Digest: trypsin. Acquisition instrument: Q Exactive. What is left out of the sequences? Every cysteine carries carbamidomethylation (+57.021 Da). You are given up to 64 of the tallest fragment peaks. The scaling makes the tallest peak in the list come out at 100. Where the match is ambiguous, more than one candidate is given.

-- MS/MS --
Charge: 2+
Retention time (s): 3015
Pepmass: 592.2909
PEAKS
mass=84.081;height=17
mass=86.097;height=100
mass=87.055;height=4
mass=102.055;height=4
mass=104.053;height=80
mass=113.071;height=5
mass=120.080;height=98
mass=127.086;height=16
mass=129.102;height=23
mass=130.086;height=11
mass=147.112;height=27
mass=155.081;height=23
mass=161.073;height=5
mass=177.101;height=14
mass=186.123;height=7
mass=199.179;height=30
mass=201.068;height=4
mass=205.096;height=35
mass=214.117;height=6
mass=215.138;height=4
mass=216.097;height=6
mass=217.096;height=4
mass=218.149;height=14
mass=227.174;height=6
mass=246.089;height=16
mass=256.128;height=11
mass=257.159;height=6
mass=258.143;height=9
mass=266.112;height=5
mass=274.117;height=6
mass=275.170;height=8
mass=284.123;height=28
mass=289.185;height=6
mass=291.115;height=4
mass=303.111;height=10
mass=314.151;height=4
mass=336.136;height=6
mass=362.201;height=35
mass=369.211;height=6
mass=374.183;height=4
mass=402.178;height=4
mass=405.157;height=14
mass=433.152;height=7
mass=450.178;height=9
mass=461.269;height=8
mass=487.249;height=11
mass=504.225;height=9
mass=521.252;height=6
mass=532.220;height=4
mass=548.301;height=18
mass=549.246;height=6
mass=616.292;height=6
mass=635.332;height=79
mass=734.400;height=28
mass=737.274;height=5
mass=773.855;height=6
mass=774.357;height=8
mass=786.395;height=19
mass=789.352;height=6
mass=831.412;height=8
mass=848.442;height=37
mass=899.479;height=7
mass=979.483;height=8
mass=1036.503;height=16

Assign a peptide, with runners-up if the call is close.
FGMNVSSVSQK (confident)

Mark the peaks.
84.08 immonium K-NH3
87.06 immonium N
104.05 immonium M
120.08 immonium F
129.10 y1-H2O
130.09 y1-NH3
147.11 y1
177.10 a2
186.12 internal NV-CO
205.10 b2
214.12 internal NV
216.10 internal SQ
246.09 internal MN
257.16 y2-H2O
258.14 y2-NH3
275.17 y2
303.11 internal GMN
336.14 b3
362.20 y3
402.18 internal GMNV
433.15 b4-NH3
450.18 b4
461.27 y4
521.25 a5
532.22 b5-NH3
548.30 y5
549.25 b5
635.33 y6
734.40 y7
831.41 y8-NH3
848.44 y8
979.48 y9
1036.50 y10